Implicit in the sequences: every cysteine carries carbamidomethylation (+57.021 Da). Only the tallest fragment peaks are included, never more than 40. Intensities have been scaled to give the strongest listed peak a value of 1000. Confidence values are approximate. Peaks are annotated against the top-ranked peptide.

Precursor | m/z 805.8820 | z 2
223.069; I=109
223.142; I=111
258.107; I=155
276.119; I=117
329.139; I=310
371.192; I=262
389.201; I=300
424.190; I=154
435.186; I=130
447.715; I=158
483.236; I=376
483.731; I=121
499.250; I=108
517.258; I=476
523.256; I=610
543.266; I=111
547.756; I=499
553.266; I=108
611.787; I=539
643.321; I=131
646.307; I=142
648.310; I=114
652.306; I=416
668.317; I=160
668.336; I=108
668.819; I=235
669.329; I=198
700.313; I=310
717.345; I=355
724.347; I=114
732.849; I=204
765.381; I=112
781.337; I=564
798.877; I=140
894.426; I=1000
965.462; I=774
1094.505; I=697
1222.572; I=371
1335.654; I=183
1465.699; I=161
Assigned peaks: y2 = 276.12, y3 = 389.20, y4 = 517.26, y5 = 646.31, y6 = 717.35, b4 = 424.19, b5 = 523.26, b6 = 652.31, b7 = 781.34, b8 = 894.43, b8++ = 447.72, b9 = 965.46, b9++ = 483.24, b10 = 1094.51, b10++ = 547.76, b11 = 1222.57, b11++ = 611.79, b12 = 1335.65, b12++ = 668.34, b13++ = 732.85, y2-H2O = 258.11, y3-H2O = 371.19, y4-H2O = 499.25, y6-NH3 = 700.31, b13-NH3++ = 724.35
Best hit: HSQAVEELAEQLEQ, probability 0.99
Monoisotopic mass: 1609.7584 Da; Precursor mass error: -5.5 ppm; Matched intensity: 80%; Bonds covered: 10 of 13; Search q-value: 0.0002; Protein match: Myosin-9 (MYH9, P35579); Position in protein: 1194-1207; Protein's organism: Homo sapiens; Neutral mass: 1609.749 Da; Termini: one end was not made by the enzyme; Order not shown by the fragments: H1-A4

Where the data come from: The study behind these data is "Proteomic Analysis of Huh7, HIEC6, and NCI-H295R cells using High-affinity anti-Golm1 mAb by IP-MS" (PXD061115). Sample organism: Homo sapiens. Sample details: strain: NCI-H295R; treatment: control IgG pull-down; extract: immunoprecipitation. Digestion was done with trypsin. Instrument of acquisition: Bruker Daltonics timsTOF series.